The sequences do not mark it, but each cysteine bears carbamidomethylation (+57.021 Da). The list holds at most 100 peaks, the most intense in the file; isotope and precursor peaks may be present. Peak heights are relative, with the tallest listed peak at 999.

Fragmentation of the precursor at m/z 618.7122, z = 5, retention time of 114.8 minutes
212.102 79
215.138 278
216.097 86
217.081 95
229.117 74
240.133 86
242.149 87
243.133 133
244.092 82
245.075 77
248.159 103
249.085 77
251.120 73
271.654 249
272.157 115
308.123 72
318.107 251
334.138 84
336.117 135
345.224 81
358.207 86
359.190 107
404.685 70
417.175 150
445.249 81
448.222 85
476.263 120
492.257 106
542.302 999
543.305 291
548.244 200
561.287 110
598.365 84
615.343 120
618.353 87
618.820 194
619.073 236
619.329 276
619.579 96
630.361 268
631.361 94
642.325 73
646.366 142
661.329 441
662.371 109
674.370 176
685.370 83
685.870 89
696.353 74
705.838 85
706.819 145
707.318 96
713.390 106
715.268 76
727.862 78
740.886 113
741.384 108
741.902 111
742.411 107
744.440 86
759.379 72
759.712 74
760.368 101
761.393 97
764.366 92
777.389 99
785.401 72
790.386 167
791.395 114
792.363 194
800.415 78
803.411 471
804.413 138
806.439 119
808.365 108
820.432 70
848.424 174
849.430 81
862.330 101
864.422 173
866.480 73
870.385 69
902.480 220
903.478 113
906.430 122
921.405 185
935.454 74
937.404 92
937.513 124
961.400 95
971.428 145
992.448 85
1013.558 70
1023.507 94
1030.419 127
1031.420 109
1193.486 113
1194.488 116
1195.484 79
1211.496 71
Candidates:
* ALSDHHVYLEGTLLKPNMVTAGHSCPNK [0.90]
Mods: only the fixed ones
Formula: C134H213N39O41S2
Theoretical neutral mass: 3088.5223 Da
Precursor error: +0.8 ppm
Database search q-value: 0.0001
Species: Sparus aurata
Fragment ions:
y3 358.207
y18+++ 642.325
y13++ 706.819
y13++ isotope 707.318
b7 760.368
y21+++ 777.389
y8 870.385
y9 971.428
Likely interfering peptide: RFDEIM[+15.9949]EASDGIMVAR/3 at m/z 619.29, with y3 345.224, y4 476.263, b4 548.244, y6 646.366, b5 661.329, y7 761.393, b6 808.365, y8 848.424, b7 937.404

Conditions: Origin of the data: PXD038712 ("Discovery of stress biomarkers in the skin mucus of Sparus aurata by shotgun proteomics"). Organism: Sparus aurata. Conditions of this sample: material: skin mucus; treatment: hypoxia. The digesting enzyme was trypsin. Spectra from Q Exactive.